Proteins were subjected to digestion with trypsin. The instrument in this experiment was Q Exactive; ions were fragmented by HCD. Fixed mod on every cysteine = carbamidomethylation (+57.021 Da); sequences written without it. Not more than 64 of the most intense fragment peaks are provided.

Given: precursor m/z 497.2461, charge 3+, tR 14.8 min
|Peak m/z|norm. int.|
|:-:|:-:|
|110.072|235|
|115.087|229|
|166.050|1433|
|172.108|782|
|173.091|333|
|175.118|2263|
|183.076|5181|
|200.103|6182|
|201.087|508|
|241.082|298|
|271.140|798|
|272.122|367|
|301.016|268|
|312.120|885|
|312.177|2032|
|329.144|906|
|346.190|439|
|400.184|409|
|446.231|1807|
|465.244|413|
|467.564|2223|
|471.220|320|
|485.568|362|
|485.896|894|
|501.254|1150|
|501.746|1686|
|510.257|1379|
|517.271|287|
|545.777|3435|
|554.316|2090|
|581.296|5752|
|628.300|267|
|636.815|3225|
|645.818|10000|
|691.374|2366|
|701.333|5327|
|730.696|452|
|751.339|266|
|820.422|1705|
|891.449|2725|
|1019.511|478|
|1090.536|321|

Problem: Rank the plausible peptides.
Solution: AQEAAQAEHK(+114.04)HR - 0.99

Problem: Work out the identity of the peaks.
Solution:
645.818  y10++
200.103  b2
581.296  y9++
701.333  y11-NH3++
183.076  b2-NH3
545.777  y8++
636.815  y10-H2O++
891.449  y6
691.374  y4
175.118  y1
554.316  y3
312.177  y2
446.231  y6++
820.422  y5
501.746  y7-NH3++
510.257  y7++
501.254  y7-H2O++
329.144  b3
312.120  b3-NH3
271.140  AAQ internal
172.108  a2
201.087  EA internal
1019.511  y7
346.190  y4++
400.184  b4
272.122  EAA internal
173.091  EA-CO internal
471.220  b5
110.072  imm H

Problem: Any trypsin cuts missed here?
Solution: The peptide contains none.

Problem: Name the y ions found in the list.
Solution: y1, y2, y3, y4, y5, y6, y7, y8, y9 and y10.

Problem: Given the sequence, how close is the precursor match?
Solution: Referenced to the computed m/z of 497.2467, the error is -1.1 ppm.